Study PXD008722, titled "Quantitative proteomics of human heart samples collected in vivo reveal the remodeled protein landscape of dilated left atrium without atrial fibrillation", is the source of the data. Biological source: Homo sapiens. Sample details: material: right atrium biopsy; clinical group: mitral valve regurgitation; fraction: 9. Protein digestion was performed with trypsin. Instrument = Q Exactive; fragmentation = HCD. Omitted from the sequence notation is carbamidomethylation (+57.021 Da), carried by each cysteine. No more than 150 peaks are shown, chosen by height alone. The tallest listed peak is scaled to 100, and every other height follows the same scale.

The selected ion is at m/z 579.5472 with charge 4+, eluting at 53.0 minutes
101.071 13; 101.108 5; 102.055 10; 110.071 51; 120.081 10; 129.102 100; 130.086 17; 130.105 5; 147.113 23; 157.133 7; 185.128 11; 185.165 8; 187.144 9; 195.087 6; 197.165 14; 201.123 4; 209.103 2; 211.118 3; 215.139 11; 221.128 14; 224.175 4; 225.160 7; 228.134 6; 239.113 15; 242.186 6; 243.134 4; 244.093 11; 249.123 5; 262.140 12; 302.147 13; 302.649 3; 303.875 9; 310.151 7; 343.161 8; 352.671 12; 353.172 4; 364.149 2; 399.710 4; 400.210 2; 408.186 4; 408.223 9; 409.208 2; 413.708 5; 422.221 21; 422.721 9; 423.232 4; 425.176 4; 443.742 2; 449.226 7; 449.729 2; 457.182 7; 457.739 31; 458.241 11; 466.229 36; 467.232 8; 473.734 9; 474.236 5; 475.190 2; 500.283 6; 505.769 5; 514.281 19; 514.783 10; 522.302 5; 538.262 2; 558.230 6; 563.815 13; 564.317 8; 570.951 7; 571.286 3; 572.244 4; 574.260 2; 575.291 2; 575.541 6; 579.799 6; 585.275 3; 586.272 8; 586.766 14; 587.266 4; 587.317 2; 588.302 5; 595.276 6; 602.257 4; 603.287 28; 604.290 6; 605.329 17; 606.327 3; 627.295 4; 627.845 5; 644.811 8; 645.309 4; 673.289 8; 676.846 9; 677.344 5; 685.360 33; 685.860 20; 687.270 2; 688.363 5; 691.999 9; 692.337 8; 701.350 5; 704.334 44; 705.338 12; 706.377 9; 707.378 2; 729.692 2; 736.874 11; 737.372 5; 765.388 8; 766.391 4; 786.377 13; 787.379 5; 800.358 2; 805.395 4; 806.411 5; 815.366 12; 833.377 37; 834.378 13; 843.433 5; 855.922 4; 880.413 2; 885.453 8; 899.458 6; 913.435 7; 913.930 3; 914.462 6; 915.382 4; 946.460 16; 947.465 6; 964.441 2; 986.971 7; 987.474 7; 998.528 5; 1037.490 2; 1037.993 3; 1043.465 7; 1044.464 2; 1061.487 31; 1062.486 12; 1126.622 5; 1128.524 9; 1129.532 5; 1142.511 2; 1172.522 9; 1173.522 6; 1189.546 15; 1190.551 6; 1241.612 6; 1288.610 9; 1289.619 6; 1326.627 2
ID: KLTFDTHALVQDLETHGFDK
How sure: high, 99%
Alternative assignments: none close
Precursor mass error: +0.1 ppm
Bonds covered: 19 of 19
Organism: Homo sapiens
Fragment annotation:
  101.071 imm(Q)
  101.108 a1
  102.055 imm(E)
  110.071 imm(H)
  120.081 imm(F)
  129.102 y1-H2O
  130.086 y1-NH3
  130.105 y1-H2O+i
  147.113 y1
  157.133 int. AL-CO
  185.128 int. AL
  187.144 int. LT-CO
  195.087 int. HG
  209.103 int. HA
  211.118 int. TH-CO
  215.139 int. LT
  221.128 int. TF-CO
  224.175 b2-H2O
  225.160 b2-NH3
  228.134 int. VQ
  239.113 int. TH
  242.186 b2
  243.134 int. LE
  244.093 int. QD
  249.123 int. TF
  262.140 y2
  302.147 y5²⁺
  302.649 y5²⁺+i
  310.151 int. THA
  343.161 int. VQD
  352.671 y6²⁺
  353.172 y6²⁺+i
  364.149 int. TFD
  408.186 y7-H2O²⁺
  409.208 y3
  413.708 b7-NH3²⁺
  422.221 b7²⁺
  422.721 b7²⁺+i
  423.232 int. THAL
  425.176 int. DTHA
  449.226 b8-NH3²⁺
  449.729 b8-NH3²⁺+i
  457.182 int. HGFD
  457.739 b8²⁺
  458.241 b8²⁺+i
  466.229 y4
  467.232 y4+i
  473.734 y8²⁺
  474.236 y8²⁺+i
  505.769 b9-NH3²⁺
  514.281 b9²⁺
  514.783 b9²⁺+i
  563.815 b10²⁺
  564.317 b10²⁺+i
  570.951 y15³⁺
  571.286 y15³⁺+i
  575.291 parent-NH3⁴⁺
  585.275 y5-H2O
  586.766 y10-NH3²⁺
  587.266 y10-NH3²⁺+i
  587.317 b5-H2O
  588.302 b5-NH3
  595.276 y10²⁺
  603.287 y5
  604.290 y5+i
  605.329 b5
  606.327 b5+i
  627.845 b11²⁺
  644.811 y11²⁺
  645.309 y11²⁺+i
  676.846 b12-NH3²⁺
  677.344 b12-NH3²⁺+i
  685.360 b12²⁺
  685.860 b12²⁺+i
  688.363 b6-H2O
  691.999 y18³⁺
  692.337 y18³⁺+i
  701.350 y12²⁺
  704.334 y6
  705.338 y6+i
  706.377 b6
  707.378 b6+i
  729.692 y19³⁺
  736.874 y13²⁺
  737.372 y13²⁺+i
  805.395 y14²⁺
  815.366 y7-H2O
  833.377 y7
  834.378 y7+i
  843.433 b7
  855.922 y15²⁺
  913.435 y16²⁺
  913.930 y16²⁺+i
  946.460 y8
  947.465 y8+i
  986.971 y17²⁺
  987.474 y17²⁺+i
  1037.490 y18²⁺
  1037.993 y18²⁺+i
  1061.487 y9
  1062.486 y9+i
  1126.622 b10
  1172.522 y10-NH3
  1173.522 y10-NH3+i
  1189.546 y10
  1190.551 y10+i
  1288.610 y11
  1289.619 y11+i